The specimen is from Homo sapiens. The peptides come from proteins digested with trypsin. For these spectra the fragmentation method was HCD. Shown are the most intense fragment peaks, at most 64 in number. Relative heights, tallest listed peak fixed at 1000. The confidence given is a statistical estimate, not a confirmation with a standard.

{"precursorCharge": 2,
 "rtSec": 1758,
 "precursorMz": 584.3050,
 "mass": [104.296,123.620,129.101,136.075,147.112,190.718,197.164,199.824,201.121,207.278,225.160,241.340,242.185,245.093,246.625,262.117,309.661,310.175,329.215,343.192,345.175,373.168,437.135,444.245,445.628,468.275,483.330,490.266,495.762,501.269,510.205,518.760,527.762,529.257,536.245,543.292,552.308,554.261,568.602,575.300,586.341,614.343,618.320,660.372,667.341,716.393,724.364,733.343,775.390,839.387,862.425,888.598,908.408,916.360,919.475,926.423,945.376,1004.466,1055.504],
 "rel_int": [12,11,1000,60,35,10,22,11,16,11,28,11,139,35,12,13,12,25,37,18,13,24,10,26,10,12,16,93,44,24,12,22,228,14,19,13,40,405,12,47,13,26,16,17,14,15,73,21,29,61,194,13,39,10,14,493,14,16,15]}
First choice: LKSDGIPM(ox)YK
P(correct): 99%
Close rivals: none close
Modifications: oxidation on M8 | Chemical formula: C52H86N12O16S | Theoretical neutral mass: 1166.6005 Da | Share of listed intensity explained: 89% | Backbone bonds with an ion: 8 of 9 | Residues the ladder does not order: P7-M8
Fragment ions: y(1)-H2O+ (129.101), imm Y (136.075), y(1)+ (147.112), b(2)-NH3+ (225.160), b(2)+ (242.185), PM(ox) internal (245.093), y(2)+ (310.175), b(3)+ (329.215), SDGI internal (373.168), b(4)+ (444.245), y(4)-CH4SO+ (490.266), y(9)-CH4SO++ (495.762), b(5)+ (501.269), y(9)-H2O++ (518.760), y(9)++ (527.762), p-CH4SO++ (552.308), y(4)+ (554.261), p-H2O++ (575.300), b(6)+ (614.343), y(6)-CH4SO+ (660.372), y(5)+ (667.341), y(6)+ (724.364), y(7)-CH4SO+ (775.390), y(7)+ (839.387), y(8)-CH4SO+ (862.425), y(8)-H2O+ (908.408), y(8)+ (926.423), b(9)-NH3+ (1004.466)